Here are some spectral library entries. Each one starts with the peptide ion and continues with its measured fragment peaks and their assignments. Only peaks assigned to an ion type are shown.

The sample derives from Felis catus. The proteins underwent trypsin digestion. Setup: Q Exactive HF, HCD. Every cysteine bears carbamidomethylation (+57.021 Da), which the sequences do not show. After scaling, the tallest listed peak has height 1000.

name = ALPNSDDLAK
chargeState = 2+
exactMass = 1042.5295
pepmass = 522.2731
m/z 84.081 (I=138) [imm K-17]
m/z 86.097 (I=848) [imm L/I]
m/z 129.103 (I=269) [y1-18]
m/z 130.086 (I=164) [y1-17]
m/z 147.113 (I=339) [y1]
m/z 157.134 (I=1000) [a2]
m/z 184.108 (I=94) [PN-28 internal]
m/z 185.129 (I=189) [b2]
m/z 200.140 (I=35) [y2-18]
m/z 201.124 (I=54) [y2-17]
m/z 202.082 (I=93) [NS internal]
m/z 212.103 (I=292) [PN internal]
m/z 218.150 (I=188) [y2]
m/z 299.135 (I=61) [PNS internal]
m/z 318.092 (I=53) [SDD internal]
m/z 331.235 (I=170) [y3]
m/z 414.163 (I=119) [PNSD internal]
m/z 421.206 (I=37) [y8-18^2]
m/z 421.697 (I=170) [y8-17^2]
m/z 430.212 (I=410) [y8^2]
m/z 431.178 (I=38) [SDDL internal]
m/z 432.135 (I=71) [NSDD internal]
m/z 446.261 (I=115) [y4]
m/z 529.189 (I=205) [PNSDD internal]
m/z 561.289 (I=33) [y5]
m/z 642.273 (I=42) [PNSDDL internal]
m/z 648.320 (I=275) [y6]
m/z 685.319 (I=34) [a7]
m/z 713.313 (I=32) [b7]
m/z 744.349 (I=27) [y7-18]
m/z 745.337 (I=103) [y7-17]
m/z 762.363 (I=441) [y7]
m/z 859.417 (I=275) [y8]
$$$$
Confidence: firm, 99%

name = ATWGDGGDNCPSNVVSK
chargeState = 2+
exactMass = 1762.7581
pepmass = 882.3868
m/z 129.103 (I=133) [y1-18]
m/z 130.086 (I=75) [y1-17]
m/z 145.097 (I=51) [a2]
m/z 147.113 (I=159) [y1]
m/z 155.082 (I=22) [b2-18]
m/z 159.092 (I=1000) [imm W]
m/z 173.092 (I=53) [b2]
m/z 185.092 (I=50) [PS internal]
m/z 216.133 (I=30) [y2-18]
m/z 234.145 (I=361) [y2]
m/z 244.108 (I=26) [WG internal]
m/z 260.140 (I=72) [TW-28 internal]
m/z 270.125 (I=22) [TW-18 internal]
m/z 281.124 (I=24) [PSN-18 internal]
m/z 288.133 (I=27) [TW internal]
m/z 299.135 (I=77) [PSN internal]
m/z 333.214 (I=262) [y3]
m/z 341.162 (I=61) [b3-18]
m/z 359.134 (I=107) [WGD internal]
m/z 398.204 (I=132) [PSNV internal]
m/z 432.283 (I=95) [y4]
m/z 459.163 (I=19) [NCPS internal]
m/z 497.269 (I=64) [PSNVV internal]
m/z 513.211 (I=19) [b5-18]
m/z 546.326 (I=48) [y5]
m/z 730.411 (I=363) [y7]
m/z 890.441 (I=88) [y8]
m/z 1004.480 (I=61) [y9]
m/z 1119.507 (I=19) [y10]
m/z 1233.551 (I=117) [y12]
m/z 1348.587 (I=53) [y13]
m/z 1405.612 (I=152) [y14]
$$$$
Confidence: firm, 99%

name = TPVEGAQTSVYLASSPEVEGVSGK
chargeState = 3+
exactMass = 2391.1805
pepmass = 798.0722
m/z 129.102 (I=279) [y1-18]
m/z 130.087 (I=61) [y1-17]
m/z 136.076 (I=1000) [imm Y]
m/z 147.113 (I=286) [y1]
m/z 187.108 (I=110) [y2-17]
m/z 199.107 (I=134) [b2]
m/z 244.131 (I=107) [GVS internal]
m/z 291.165 (I=231) [y3]
m/z 298.177 (I=52) [b3]
m/z 326.171 (I=153) [PVE internal]
m/z 427.212 (I=163) [b4]
m/z 447.258 (I=144) [y5]
m/z 451.234 (I=63) [y9^2]
m/z 576.305 (I=67) [y6]
m/z 675.372 (I=201) [y7]
m/z 853.401 (I=183) [b9-18]
m/z 871.415 (I=51) [b9]
m/z 901.473 (I=218) [y9]
m/z 952.463 (I=125) [b10-18]
m/z 970.492 (I=104) [b10]
m/z 1075.518 (I=71) [y11]
$$$$
Confidence: firm, 99%